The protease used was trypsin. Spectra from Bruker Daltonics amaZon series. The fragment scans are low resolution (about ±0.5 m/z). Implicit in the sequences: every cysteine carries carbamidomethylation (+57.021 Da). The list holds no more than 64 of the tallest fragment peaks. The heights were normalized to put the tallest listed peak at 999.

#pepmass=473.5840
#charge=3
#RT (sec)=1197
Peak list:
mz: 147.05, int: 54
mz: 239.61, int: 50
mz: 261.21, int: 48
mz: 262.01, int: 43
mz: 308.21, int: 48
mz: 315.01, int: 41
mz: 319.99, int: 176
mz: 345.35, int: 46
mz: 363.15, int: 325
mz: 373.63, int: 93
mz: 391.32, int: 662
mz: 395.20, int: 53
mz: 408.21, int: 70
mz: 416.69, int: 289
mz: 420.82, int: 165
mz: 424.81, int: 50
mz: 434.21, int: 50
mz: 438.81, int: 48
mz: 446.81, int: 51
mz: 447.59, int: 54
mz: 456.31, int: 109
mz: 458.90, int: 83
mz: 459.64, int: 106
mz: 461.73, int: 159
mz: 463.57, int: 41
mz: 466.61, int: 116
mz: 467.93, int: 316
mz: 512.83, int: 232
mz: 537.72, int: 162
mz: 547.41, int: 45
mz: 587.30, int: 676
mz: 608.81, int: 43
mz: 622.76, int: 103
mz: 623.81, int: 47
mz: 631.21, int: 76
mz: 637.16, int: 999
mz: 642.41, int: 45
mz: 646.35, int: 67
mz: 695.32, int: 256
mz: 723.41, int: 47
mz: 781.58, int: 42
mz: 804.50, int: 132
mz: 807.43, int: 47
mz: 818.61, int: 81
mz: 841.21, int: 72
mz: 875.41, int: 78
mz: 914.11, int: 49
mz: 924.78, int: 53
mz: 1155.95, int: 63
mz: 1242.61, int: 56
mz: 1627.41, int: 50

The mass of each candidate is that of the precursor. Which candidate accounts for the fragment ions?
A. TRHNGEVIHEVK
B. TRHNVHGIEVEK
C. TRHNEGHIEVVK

Selected: C, TRHNEGHIEVVK. b and y ions matched to peaks: 7 for A, 6 for B and 13 for C.

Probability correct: 0.99
Peak identities: 147.05 (y1), 345.35 (y3), 363.15 (y6 2+), 781.58 (y7), 391.32 (y7 2+), 261.21 (y7 3+), 512.83 (y9 2+), 395.20 (b3), 319.99 (b5 2+), 695.32 (b6), 416.69 (b7 2+), 537.72 (b9 2+), 637.16 (b11 2+), 446.81 (y8-H2O 2+), 587.30 (y5 or b10 2+), 467.93 (p-H2O 3+)